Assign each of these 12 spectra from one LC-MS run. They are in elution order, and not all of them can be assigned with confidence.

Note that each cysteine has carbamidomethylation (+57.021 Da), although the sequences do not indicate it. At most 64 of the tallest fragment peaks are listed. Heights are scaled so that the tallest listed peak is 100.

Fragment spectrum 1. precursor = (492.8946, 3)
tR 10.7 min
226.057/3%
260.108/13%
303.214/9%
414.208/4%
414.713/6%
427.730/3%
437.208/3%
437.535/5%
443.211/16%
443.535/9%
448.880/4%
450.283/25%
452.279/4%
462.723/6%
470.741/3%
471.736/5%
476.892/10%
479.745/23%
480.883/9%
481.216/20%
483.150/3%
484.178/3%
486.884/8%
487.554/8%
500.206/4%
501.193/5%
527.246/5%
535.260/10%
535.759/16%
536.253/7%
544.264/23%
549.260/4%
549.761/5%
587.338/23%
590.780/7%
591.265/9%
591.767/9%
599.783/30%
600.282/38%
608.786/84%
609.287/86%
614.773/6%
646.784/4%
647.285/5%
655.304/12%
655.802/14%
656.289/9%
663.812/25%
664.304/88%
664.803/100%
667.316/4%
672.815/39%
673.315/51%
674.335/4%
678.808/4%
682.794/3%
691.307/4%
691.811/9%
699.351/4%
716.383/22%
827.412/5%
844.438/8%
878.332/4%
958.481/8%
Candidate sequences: unassigned
A peptide near this m/z would explain some peaks: MQEENQEHFKR [z=3] - 260.108 is b2, 303.214 is y2, 450.283 is y3, 587.338 is y4, 716.383 is y5, 844.438 is y6, 958.481 is y7

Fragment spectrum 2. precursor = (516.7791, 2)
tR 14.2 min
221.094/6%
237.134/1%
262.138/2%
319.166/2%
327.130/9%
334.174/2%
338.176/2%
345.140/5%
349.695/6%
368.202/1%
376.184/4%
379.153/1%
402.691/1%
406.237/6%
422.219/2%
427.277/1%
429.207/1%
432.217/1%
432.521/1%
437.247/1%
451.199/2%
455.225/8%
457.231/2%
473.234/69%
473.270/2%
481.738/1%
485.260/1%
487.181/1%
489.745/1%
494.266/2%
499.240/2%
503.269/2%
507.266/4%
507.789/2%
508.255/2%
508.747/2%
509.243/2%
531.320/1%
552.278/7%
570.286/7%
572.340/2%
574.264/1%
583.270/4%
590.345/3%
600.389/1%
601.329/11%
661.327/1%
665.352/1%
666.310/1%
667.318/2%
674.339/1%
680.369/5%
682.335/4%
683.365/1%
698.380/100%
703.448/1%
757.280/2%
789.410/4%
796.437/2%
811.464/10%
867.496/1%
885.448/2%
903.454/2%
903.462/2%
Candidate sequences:
* GYIPKPGGDK with an M+1 precursor, probable
Matched peaks: 221.094 is b2, 262.138 is y2, 319.166 is y3, 327.130 is int(PGGD), 334.174 is b3, 349.695 is y7(2+), 376.184 is y4, 406.237 is y8(2+), 437.247 is int(PKPGG), 455.225 is y5-H2O, 473.234 is y5, 507.266 is parent-H2O(2+), 552.278 is int(PKPGGD), 601.329 is y6, 680.369 is y7-H2O, 698.380 is y7, 811.464 is y8, 885.448 is b9

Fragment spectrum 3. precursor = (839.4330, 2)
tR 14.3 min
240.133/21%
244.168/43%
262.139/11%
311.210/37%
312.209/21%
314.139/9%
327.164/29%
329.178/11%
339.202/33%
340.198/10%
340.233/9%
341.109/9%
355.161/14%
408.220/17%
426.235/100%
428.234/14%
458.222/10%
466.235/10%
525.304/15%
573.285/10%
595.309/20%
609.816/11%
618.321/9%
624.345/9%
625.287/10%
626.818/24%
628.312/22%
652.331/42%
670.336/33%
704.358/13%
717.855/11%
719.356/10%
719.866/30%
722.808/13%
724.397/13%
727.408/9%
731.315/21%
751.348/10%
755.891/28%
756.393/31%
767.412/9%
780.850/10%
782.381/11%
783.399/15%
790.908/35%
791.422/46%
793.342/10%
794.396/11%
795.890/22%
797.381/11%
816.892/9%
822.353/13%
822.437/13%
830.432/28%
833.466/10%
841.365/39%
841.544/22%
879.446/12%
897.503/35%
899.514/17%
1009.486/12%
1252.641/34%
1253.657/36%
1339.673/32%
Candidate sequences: no peptide assigned

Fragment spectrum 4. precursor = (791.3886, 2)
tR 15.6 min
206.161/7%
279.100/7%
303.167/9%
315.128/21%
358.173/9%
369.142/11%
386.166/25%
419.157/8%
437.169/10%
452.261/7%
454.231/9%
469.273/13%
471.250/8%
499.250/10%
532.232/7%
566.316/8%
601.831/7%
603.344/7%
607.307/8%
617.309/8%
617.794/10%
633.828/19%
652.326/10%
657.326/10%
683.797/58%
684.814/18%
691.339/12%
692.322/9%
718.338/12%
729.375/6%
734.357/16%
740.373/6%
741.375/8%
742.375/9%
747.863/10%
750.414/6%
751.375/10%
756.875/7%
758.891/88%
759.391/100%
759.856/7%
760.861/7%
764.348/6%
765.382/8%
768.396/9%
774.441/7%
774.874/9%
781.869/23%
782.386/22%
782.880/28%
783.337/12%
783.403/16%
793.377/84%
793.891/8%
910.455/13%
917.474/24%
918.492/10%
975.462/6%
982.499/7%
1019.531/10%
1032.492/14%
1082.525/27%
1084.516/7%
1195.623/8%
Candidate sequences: unknown

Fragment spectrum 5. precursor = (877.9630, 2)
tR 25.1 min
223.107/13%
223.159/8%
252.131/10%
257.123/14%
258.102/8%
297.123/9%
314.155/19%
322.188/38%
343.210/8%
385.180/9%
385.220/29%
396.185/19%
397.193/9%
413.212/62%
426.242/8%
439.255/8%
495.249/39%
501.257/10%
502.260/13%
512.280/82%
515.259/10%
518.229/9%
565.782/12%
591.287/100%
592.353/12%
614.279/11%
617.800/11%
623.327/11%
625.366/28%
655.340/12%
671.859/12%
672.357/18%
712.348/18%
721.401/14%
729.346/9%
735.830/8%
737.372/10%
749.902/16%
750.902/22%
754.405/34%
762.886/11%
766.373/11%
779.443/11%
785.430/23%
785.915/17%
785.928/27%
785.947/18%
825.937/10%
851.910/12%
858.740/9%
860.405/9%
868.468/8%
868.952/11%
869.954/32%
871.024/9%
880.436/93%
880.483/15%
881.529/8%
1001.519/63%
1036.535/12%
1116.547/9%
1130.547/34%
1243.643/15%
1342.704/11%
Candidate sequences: none found
A peptide near this m/z would explain some peaks: NAAGVVIQPNAKPGDFR [z=2] - 257.123 is b3, 322.188 is y2, 413.212 is b5, 512.280 is b6, 591.287 is y5, 625.366 is b7, 1001.519 is y9

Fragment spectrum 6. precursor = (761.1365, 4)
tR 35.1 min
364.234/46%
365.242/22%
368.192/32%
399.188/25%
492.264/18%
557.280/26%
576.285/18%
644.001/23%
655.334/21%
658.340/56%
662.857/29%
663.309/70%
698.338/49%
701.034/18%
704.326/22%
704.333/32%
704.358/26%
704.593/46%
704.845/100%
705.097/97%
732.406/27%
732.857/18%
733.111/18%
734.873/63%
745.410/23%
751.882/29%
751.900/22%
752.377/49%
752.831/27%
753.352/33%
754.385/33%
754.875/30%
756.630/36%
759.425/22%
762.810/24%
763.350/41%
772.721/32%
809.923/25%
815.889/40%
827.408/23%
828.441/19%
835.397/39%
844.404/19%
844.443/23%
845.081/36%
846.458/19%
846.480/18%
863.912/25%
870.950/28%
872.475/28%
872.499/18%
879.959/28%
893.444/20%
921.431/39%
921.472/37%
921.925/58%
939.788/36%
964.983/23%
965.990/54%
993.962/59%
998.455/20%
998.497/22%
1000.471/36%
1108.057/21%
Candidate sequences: no reliable match

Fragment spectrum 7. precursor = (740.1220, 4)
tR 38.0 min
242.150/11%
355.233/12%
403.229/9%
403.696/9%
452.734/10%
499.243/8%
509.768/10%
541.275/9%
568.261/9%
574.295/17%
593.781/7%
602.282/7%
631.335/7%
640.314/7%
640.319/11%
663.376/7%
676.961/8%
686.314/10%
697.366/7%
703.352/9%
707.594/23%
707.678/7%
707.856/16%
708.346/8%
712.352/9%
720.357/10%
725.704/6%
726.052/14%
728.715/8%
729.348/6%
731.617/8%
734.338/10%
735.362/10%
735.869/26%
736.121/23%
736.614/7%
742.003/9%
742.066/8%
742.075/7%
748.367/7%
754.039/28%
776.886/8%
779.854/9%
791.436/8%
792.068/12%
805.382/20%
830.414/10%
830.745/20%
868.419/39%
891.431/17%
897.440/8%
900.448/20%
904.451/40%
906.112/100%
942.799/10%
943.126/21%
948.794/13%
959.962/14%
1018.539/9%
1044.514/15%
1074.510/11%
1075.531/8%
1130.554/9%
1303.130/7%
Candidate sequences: no reliable match

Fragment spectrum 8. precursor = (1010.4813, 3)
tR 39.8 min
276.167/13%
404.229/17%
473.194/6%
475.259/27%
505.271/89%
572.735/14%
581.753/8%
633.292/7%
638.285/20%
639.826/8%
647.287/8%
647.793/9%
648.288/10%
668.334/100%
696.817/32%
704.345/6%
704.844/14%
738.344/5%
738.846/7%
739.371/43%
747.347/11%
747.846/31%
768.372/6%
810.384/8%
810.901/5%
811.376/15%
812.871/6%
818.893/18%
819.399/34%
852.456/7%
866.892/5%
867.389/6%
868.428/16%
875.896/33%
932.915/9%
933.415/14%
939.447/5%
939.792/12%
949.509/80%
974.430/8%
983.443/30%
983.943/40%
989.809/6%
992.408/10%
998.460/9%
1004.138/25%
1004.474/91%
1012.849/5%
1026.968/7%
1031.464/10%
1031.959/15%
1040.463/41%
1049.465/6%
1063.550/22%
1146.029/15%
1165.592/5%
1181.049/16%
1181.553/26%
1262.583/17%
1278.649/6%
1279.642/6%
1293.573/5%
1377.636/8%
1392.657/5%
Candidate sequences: no confident match

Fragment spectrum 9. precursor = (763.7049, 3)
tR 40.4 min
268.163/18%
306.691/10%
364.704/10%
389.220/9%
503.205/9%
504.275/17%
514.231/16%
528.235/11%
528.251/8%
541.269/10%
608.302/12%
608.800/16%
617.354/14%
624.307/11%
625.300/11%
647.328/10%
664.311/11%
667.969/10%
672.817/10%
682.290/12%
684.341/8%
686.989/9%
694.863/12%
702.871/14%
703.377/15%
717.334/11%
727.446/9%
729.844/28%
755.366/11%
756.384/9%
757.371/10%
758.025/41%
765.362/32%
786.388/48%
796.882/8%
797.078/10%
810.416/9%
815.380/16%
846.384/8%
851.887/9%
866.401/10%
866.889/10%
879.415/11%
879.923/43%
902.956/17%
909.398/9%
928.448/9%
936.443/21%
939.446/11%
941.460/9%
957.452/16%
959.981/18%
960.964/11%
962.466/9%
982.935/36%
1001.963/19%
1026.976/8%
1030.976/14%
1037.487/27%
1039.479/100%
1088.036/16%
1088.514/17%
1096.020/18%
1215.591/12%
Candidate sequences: no peptide assigned

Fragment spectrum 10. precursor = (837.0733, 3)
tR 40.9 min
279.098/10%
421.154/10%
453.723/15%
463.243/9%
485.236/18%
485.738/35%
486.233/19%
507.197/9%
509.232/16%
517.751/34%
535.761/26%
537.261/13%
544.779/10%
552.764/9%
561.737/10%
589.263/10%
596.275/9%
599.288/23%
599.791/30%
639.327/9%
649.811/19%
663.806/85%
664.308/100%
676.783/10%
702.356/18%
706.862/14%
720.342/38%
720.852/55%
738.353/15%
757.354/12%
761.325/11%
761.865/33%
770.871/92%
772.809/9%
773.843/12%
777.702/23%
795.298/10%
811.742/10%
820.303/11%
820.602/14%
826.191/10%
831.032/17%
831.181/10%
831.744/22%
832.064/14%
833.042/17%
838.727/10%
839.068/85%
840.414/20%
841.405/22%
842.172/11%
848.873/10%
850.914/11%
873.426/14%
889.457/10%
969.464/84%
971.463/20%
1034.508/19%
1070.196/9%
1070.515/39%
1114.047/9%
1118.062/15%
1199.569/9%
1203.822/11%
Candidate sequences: no peptide assigned

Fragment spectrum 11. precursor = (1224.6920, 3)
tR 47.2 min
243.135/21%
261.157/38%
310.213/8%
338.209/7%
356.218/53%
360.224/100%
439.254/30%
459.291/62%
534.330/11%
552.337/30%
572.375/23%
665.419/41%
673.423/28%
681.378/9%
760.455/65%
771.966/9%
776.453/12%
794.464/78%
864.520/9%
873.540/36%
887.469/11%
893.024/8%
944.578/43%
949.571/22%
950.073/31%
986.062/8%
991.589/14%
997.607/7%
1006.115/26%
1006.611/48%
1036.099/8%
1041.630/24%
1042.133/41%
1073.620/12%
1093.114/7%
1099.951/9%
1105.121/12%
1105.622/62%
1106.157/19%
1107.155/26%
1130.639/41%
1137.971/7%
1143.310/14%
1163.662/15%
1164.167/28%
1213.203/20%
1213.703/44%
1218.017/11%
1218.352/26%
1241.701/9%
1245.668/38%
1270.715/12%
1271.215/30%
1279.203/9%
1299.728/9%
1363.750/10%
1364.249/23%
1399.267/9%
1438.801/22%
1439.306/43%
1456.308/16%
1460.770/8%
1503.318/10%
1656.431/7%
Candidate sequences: unknown
A peptide near this m/z would explain some peaks: ELLPVLEPVAQSGKPLLIIAEDVDGEALSTLVVNK [z=3] - 243.135 is b2, 261.157 is y2, 356.218 is b3, 360.224 is y3, 459.291 is y4, 552.337 is b5, 572.375 is y5, 665.419 is b6, 673.423 is y6, 760.455 is y7, 794.464 is b7, 873.540 is y8, 944.578 is y9, 1073.620 is y10, 1130.639 is y11, 1245.668 is y12

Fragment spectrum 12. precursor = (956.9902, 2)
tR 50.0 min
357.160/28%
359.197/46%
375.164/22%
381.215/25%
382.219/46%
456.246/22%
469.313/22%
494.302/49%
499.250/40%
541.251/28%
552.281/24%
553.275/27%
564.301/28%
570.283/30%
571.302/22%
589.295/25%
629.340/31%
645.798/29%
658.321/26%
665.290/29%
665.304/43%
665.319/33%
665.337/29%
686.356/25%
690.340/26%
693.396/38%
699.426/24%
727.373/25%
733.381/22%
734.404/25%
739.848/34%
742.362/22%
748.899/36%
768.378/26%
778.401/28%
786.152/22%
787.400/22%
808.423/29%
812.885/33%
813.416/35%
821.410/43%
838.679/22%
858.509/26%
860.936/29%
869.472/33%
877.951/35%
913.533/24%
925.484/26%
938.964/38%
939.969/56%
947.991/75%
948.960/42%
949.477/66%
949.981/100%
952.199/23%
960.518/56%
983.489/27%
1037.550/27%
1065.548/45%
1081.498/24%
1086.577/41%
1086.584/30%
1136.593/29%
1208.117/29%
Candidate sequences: none found

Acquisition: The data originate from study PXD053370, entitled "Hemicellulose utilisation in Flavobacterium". The sample was obtained from Flavobacterium sp. F52. The sample: strain: DSM2064 (UW101); material: whole cells; medium: minimal A medium with xyloglucan. Protease: trypsin. MS instrument: Orbitrap Fusion.